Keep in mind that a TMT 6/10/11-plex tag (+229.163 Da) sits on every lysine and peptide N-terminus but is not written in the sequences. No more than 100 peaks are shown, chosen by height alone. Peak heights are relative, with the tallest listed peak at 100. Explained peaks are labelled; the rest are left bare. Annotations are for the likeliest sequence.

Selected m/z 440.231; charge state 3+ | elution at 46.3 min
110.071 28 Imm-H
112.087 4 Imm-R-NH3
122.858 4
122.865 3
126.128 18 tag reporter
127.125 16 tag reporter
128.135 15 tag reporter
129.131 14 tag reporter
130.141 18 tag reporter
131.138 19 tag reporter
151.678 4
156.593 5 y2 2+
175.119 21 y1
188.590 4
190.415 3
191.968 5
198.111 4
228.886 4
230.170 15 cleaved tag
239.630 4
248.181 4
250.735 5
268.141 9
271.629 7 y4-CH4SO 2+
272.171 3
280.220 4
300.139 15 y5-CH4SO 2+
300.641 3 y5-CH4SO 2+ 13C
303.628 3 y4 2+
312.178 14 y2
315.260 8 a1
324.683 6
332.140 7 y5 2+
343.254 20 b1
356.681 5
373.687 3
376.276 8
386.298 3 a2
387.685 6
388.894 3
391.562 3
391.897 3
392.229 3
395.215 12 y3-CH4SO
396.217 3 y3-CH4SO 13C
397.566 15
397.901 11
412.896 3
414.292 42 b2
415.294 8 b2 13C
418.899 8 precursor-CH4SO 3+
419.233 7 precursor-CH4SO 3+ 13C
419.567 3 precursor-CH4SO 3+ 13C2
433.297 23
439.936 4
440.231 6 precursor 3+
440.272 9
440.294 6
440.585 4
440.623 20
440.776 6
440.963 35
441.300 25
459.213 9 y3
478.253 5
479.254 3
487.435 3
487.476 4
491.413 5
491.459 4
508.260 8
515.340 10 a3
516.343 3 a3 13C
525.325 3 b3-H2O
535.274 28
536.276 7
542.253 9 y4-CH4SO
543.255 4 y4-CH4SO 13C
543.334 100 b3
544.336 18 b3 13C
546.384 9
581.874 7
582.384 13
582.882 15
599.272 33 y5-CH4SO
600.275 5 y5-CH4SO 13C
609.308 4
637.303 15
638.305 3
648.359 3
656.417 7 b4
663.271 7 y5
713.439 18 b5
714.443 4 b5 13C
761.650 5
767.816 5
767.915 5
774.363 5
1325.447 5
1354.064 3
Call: IAELGM(+15.99)M(+15.99)HR
Confidence in the match: 99%
Share of listed intensity explained: 57%; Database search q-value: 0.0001; Protein: Threonine--tRNA ligase (thrS, A0AAP8J2L2); Observed mass: 1317.671 Da

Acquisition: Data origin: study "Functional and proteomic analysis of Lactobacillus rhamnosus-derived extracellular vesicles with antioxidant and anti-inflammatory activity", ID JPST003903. Taxon: Lacticaseibacillus rhamnosus. Recorded for this sample: strain: BS-Pro-8 (KCTC 15876BP); material: bacterial vesicles (extracellular vesicles and cell-derived vesicles, pooled); method: TMT 6-plex, nano-LC C18, Orbitrap Exploris 480; tmt channels: extracellular vesicles and cell-derived vesicles. The sample was digested using trypsin. Method used for fragmentation: HCD.